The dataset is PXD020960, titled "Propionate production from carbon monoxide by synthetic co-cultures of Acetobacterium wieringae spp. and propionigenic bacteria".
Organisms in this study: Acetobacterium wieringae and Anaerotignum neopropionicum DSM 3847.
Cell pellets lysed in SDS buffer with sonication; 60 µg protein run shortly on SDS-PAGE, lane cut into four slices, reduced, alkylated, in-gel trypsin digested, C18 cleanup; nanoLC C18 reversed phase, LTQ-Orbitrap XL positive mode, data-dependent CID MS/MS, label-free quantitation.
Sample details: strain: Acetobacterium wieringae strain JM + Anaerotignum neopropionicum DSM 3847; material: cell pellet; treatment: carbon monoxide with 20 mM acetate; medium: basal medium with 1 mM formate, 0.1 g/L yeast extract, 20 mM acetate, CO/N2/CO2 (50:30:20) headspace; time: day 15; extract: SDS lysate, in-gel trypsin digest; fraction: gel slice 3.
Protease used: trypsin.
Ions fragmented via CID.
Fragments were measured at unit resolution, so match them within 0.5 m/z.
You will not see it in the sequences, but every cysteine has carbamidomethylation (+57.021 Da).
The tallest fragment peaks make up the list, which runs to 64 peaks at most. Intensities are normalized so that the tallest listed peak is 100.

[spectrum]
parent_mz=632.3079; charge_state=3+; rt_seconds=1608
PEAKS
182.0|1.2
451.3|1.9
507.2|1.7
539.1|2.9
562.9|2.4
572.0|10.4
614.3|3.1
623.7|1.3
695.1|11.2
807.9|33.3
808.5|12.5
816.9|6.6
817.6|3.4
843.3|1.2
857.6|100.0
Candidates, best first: {"VYAGNEHPHAAQLPEVY": "90%"}
PTMs: none; Calculated mass: 1893.9010 Da; Backbone bonds with an ion: 5 of 16; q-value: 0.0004; Protein's organism: Acetobacterium wieringae; Observed mass: 1893.902 Da; Termini: one end was not made by the enzyme; Stretches of unproven order: V1-Y2, A3-H7, P8-L13, P14-E15
Assigned peaks: 182.0 [y1], 507.2 [y4], 562.9 [y10^2], 572.0 [b16^3], 695.1 [b13^2], 807.9 [b15^2], 816.9 [y15^2], 857.6 [b16^2]